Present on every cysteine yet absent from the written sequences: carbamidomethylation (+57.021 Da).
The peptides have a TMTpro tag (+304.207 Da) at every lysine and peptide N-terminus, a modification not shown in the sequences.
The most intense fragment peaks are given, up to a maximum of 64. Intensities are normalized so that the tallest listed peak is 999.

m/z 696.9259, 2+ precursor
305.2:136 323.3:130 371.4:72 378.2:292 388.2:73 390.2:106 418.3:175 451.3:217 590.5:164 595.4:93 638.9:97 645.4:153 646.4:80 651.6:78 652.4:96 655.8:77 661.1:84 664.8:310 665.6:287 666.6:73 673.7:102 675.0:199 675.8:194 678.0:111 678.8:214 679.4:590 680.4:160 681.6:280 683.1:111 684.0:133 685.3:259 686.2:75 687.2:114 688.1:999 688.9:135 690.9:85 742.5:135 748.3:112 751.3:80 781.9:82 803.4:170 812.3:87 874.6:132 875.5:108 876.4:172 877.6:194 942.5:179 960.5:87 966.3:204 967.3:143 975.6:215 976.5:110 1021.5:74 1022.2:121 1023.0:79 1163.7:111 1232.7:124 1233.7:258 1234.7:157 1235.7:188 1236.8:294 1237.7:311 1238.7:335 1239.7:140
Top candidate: LTAGTGHK
Confidence in the match: 95%
Modifications: only the fixed ones | Molecular formula: C49[13C]14H107N13[15N]4O17 | Theoretical neutral mass: 1391.8382 Da | Precursor error: -0.7 ppm | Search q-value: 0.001 | Organism: Homo sapiens | Observed mass: 1391.837 Da
Ions assigned: 688.1 -> precursor-18^2+, 451.3 -> y1, 975.6 -> y7, 942.5 -> b7, 418.3 -> b1, 803.4 -> y5, 590.5 -> b3, 645.4 -> y3, 874.6 -> y6, 748.3 -> b5, 976.5 -> y7 13C, 390.2 -> a1, 646.4 -> y3 13C

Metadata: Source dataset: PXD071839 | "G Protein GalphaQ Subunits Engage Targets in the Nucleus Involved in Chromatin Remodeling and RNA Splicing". This one is from Homo sapiens. The sample: strain: HEK293A; material: cells; extract: streptavidin pulldown of biotinylated proteins; multiplexed conditions: Galphaq(Q209L)-TurboID, Galphaq(wild type)-TurboID, TurboID-CaaX control. The peptides come from proteins digested with trypsin. Setup: Orbitrap Fusion, CID. Fragment tolerance: 0.5 m/z.